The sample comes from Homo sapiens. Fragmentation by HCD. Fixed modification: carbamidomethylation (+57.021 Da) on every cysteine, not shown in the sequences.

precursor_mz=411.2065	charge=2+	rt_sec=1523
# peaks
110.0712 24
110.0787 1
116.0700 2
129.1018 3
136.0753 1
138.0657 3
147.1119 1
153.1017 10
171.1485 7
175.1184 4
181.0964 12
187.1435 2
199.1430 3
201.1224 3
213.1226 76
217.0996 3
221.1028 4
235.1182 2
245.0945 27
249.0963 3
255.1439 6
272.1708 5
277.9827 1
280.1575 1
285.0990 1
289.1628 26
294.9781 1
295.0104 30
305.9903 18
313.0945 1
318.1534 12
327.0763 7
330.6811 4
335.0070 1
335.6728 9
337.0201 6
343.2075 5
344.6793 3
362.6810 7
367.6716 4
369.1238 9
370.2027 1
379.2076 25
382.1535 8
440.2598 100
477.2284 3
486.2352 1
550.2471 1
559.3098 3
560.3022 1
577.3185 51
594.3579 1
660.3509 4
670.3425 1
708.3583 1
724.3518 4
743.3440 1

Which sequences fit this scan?
PM(+15.99)HPAPR
Reliability: almost certain
Could also be: none

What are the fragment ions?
{"y4": 440.2598, "y5": 577.3185, "b2": 245.0945, "y5++": 289.1628, "precursor-CH4SO++": 379.2076, "immonium H": 110.0712, "b3-CH4SO": 318.1534, "b2-CH4SO": 181.0964, "b3": 382.1535, "y6++": 362.6810, "y2-NH3": 255.1439, "y2": 272.1708, "y3": 343.2075, "y6-CH4SO++": 330.6811, "y6": 724.3518, "y1": 175.1184, "y6-CH4SO": 660.3509, "a2": 217.0996, "internal HP": 235.1182, "b5": 550.2471, "internal M(+15.99)H": 285.0990}